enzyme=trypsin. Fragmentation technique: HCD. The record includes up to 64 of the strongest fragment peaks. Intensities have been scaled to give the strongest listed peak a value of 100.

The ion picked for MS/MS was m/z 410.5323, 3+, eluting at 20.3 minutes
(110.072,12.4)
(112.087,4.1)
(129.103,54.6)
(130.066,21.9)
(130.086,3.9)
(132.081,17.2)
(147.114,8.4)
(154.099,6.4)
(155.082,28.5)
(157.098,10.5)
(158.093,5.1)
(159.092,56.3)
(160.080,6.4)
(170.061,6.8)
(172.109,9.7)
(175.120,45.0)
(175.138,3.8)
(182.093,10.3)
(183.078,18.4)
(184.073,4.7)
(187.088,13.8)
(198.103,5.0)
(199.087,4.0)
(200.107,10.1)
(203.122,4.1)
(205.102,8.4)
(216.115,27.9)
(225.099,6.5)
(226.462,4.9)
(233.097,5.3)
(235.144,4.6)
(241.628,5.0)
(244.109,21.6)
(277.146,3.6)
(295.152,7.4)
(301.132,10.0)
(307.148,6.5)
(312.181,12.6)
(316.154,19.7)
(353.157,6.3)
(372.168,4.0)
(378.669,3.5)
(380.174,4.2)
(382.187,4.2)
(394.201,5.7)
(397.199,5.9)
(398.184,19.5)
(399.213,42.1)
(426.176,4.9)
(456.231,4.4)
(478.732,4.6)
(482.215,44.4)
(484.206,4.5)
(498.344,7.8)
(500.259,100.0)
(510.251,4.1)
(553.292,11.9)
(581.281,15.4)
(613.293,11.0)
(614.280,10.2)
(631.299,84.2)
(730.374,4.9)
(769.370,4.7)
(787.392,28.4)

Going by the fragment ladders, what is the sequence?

The precursor ion at m/z 410.5323 carries charge 3+, so its neutral mass is 1228.575 Da.

y ions in order from the C-terminus, measured from water plus a proton (19.018):
y1 175.120: +156.102 = R
y2 312.181: +137.061 = H
y3 399.213: +87.032 = S
y4 500.259: +101.046 = T
y5 631.299: +131.040 = M
y6 730.374: +99.075 = V
y7 787.392: +57.018 = G
Delta (MH+ - last y): 442.19 = a gap (residues unknown)

These steps get as far as (442.19 Da)GVMTSHR, leaving the gaps open.

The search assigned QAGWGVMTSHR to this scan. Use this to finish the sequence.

442.19: QAGW, 442.196 by calculation
The peptide's calculated mass is 1228.577 Da.

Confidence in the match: 0.99
Fragment assignments: H immonium (110.072), R-NH3 immonium (112.087), internal GV-CO (129.103), internal GV (157.098), y1-NH3+ (158.093), W immonium (159.092), a2+ (172.109), y1+ (175.120), b2-H2O+ (182.093), b2-NH3+ (183.078), b2+ (200.107), internal MT-CO (205.102), internal GW-CO (216.115), internal SH (225.099), internal MT (233.097), y4-H2O++ (241.628), internal GW (244.109), y2-NH3+ (295.152), internal GWG (301.132), y5-H2O++ (307.148), y2+ (312.181), y5++ (316.154), internal AGWG (372.168), y3-NH3+ (382.187), y7++ (394.201), y3+ (399.213), b4-NH3+ (426.176), y8-NH3++ (478.732), b5-H2O+ (482.215), y4+ (500.259), b6-H2O+ (581.281), y5-H2O+ (613.293), y5-NH3+ (614.280), y5+ (631.299), y6+ (730.374), y7-H2O+ (769.370), y7+ (787.392)